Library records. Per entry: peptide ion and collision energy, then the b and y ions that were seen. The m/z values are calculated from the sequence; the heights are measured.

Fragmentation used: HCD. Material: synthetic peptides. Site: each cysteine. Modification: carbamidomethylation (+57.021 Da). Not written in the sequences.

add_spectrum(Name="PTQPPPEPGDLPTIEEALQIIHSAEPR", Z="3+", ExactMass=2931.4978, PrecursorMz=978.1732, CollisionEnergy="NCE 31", peak_list={175.119: (5, "y1"), 199.108: (15, "b2"), 272.172: (100, "y2"), 327.166: (53, "b3"), 348.675: (10, "y6++"), 401.214: (7, "y3"), 405.217: (6, "y7++"), 424.219: (31, "b4"), 461.759: (6, "y8++"), 472.251: (9, "y4"), 521.272: (9, "b5"), 525.788: (9, "y9++"), 559.283: (38, "y5"), 582.330: (6, "y10++"), 617.849: (6, "y11++"), 682.370: (3, "y12++"), 696.342: (51, "y6"), 746.891: (4, "y13++"), 747.367: (23, "b7"), 809.426: (50, "y7"), 902.484: (23, "y16++"), 922.510: (30, "y8"), 959.026: (17, "y17++"), 1016.468: (8, "b10"), 1045.050: (3, "y19++"), 1050.569: (32, "y9"), 1093.576: (57, "y20++"), 1129.552: (14, "b11"), 1158.098: (2, "y21++"), 1163.653: (16, "y10"), 1206.624: (36, "y22++"), 1231.134: (2, "b23++"), 1234.690: (10, "y11"), 1255.150: (83, "y23++"), 1303.677: (86, "y24++"), 1327.653: (3, "b13"), 1331.174: (4, "b25++"), 1363.733: (8, "y12"), 1492.775: (10, "y13"), 1803.960: (4, "y16"), 1917.044: (5, "y17")})

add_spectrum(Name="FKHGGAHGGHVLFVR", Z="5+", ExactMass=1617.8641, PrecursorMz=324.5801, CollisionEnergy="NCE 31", peak_list={175.119: (53, "y1"), 207.118: (1, "b3++"), 245.794: (2, "b7+++"), 274.187: (31, "y2"), 276.171: (11, "b2"), 329.495: (12, "b10+++"), 385.737: (3, "y6++"), 396.699: (2, "b8++"), 400.212: (3, "b12+++"), 413.230: (2, "b3"), 421.256: (100, "y3"), 425.209: (5, "b9++"), 442.759: (3, "y8++"), 448.574: (2, "y13+++"), 470.251: (1, "b4"), 493.739: (18, "b10++"), 511.288: (2, "y9++"), 534.340: (32, "y4"), 543.273: (1, "b11++"), 598.310: (1, "b6"), 603.828: (1, "y12++"), 633.408: (8, "y5"), 735.369: (2, "b7"), 792.390: (2, "b8"), 849.411: (5, "b9")})

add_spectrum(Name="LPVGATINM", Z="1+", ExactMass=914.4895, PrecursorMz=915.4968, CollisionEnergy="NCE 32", peak_list={150.058: (6, "y1"), 211.144: (78, "b2"), 264.101: (40, "y2"), 310.213: (30, "b3"), 367.234: (47, "b4"), 377.185: (9, "y3"), 438.271: (73, "b5"), 478.233: (7, "y4"), 539.319: (100, "b6"), 652.403: (23, "b7"), 766.446: (20, "b8"), 802.413: (29, "y8")})

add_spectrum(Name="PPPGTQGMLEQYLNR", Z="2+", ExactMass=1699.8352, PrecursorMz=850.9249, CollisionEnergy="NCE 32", peak_list={175.119: (4, "y1"), 195.113: (3, "b2"), 289.162: (2, "y2"), 349.187: (1, "b4"), 402.246: (2, "y3"), 565.309: (2, "y4"), 578.293: (1, "b6"), 693.368: (5, "y5"), 753.872: (22, "y13++"), 802.398: (100, "y14++"), 822.410: (5, "y6"), 935.495: (6, "y7"), 1066.535: (4, "y8"), 1123.556: (13, "y9"), 1251.615: (5, "y10"), 1352.663: (3, "y11"), 1409.684: (8, "y12"), 1506.737: (33, "y13"), 1603.790: (3, "y14")})

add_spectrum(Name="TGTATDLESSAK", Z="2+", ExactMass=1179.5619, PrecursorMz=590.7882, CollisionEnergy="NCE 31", peak_list={147.113: (12, "y1"), 159.076: (41, "b2"), 218.150: (5, "y2"), 260.124: (38, "b3"), 305.182: (9, "y3"), 331.161: (8, "b4"), 392.214: (22, "y4"), 425.711: (3, "y8++"), 461.230: (2, "y9++"), 511.754: (6, "y10++"), 521.257: (25, "y5"), 540.264: (2, "y11++"), 634.341: (26, "y6"), 660.320: (2, "b7"), 749.368: (49, "y7"), 850.415: (100, "y8"), 921.452: (59, "y9"), 1022.500: (18, "y10"), 1079.521: (10, "y11")})

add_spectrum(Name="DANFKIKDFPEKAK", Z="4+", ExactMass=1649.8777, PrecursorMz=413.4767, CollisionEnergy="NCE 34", peak_list={147.113: (34, "y1"), 173.626: (2, "y3++"), 187.071: (35, "b2"), 218.150: (42, "y2"), 286.674: (73, "y5++"), 301.114: (10, "b3"), 321.515: (3, "y8+++"), 345.184: (1, "b6++"), 346.245: (35, "y3"), 359.210: (7, "y9+++"), 360.208: (36, "y6++"), 401.908: (4, "y10+++"), 409.232: (11, "b7++"), 417.721: (7, "y7++"), 448.183: (3, "b4"), 450.931: (22, "y11+++"), 466.745: (3, "b8++"), 475.287: (31, "y4"), 481.769: (27, "y8++"), 488.945: (25, "y12+++"), 502.265: (6, "b13+++"), 512.624: (10, "y13+++"), 538.311: (20, "y9++"), 540.280: (5, "b9++"), 572.340: (100, "y5"), 602.358: (30, "y10++"), 675.893: (25, "y11++"), 689.362: (2, "b6"), 719.409: (18, "y6"), 732.914: (3, "y12++"), 817.457: (4, "b7"), 834.436: (17, "y7"), 962.531: (9, "y8"), 1075.615: (4, "y9")})

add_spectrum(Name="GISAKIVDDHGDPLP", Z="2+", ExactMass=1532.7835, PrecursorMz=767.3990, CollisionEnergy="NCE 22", peak_list={116.071: (3, "y1"), 229.155: (1, "y2"), 258.145: (1, "b3"), 326.207: (11, "y3"), 329.182: (1, "b4"), 441.234: (1, "y4"), 457.277: (2, "b5"), 570.361: (4, "b6"), 604.799: (5, "b12++"), 638.830: (1, "y12++"), 653.325: (4, "b13++"), 669.429: (3, "b7"), 682.346: (4, "y13++"), 709.867: (100, "b14++"), 750.342: (7, "y7"), 784.456: (5, "b8"), 865.369: (3, "y8"), 899.483: (2, "b9"), 964.437: (3, "y9"), 1036.542: (2, "b10"), 1077.521: (3, "y10"), 1093.564: (1, "b11"), 1208.591: (11, "b12"), 1418.727: (1, "b14")})

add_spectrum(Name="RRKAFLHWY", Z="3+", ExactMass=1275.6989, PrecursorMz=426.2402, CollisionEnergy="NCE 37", peak_list={157.108: (5, "b2++"), 182.081: (29, "y1"), 221.156: (3, "b3++"), 313.210: (7, "b2"), 330.209: (12, "b5++"), 368.160: (3, "y2"), 386.751: (19, "b6++"), 455.280: (100, "b7++"), 548.320: (2, "b8++"), 659.410: (11, "b5"), 772.494: (37, "b6")})

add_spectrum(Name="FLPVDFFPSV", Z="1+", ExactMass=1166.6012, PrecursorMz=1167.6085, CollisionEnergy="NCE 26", peak_list={205.118: (2, "y2"), 261.160: (7, "b2"), 302.171: (56, "y3"), 358.213: (6, "b3"), 449.239: (45, "y4"), 457.281: (8, "b4"), 572.308: (18, "b5"), 711.335: (3, "y6"), 719.376: (54, "b6"), 866.445: (100, "b7"), 907.456: (69, "y8"), 963.497: (5, "b8"), 1020.540: (2, "y9"), 1050.530: (8, "b9")})

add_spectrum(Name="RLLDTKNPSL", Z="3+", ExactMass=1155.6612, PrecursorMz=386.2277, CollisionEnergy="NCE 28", peak_list={132.102: (71, "y1"), 219.134: (9, "y2"), 270.192: (50, "b2"), 316.187: (9, "y3"), 364.227: (3, "b6++"), 383.277: (34, "b3"), 421.248: (43, "b7++"), 469.775: (5, "b8++"), 498.303: (100, "b4"), 513.291: (3, "b9++"), 558.325: (3, "y5"), 599.351: (30, "b5"), 727.446: (51, "b6"), 841.489: (11, "b7")})

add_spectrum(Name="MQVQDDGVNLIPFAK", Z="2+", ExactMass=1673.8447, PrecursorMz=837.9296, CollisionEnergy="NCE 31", peak_list={147.113: (2, "y1"), 218.150: (11, "y2"), 260.106: (54, "b2"), 359.175: (12, "b3"), 365.218: (5, "y3"), 462.271: (100, "y4"), 487.233: (2, "b4"), 575.355: (8, "y5"), 602.260: (1, "b5"), 688.439: (2, "y6"), 717.287: (1, "b6"), 774.309: (1, "b7"), 802.482: (7, "y7"), 873.377: (1, "b8"), 901.551: (1, "y8"), 958.572: (5, "y9"), 987.420: (2, "b9"), 1073.599: (5, "y10"), 1100.504: (3, "b10"), 1188.626: (9, "y11"), 1213.588: (1, "b11"), 1316.684: (7, "y12"), 1415.753: (8, "y13")})

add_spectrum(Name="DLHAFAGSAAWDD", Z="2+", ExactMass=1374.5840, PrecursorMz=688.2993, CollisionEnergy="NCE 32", peak_list={134.045: (35, "y1"), 229.118: (23, "b2"), 249.072: (51, "y2"), 366.177: (40, "b3"), 435.151: (19, "y3"), 437.214: (53, "b4"), 584.283: (32, "b5"), 655.320: (46, "b6"), 712.341: (28, "b7"), 799.373: (22, "b8"), 870.410: (35, "b9"), 941.448: (100, "b10")})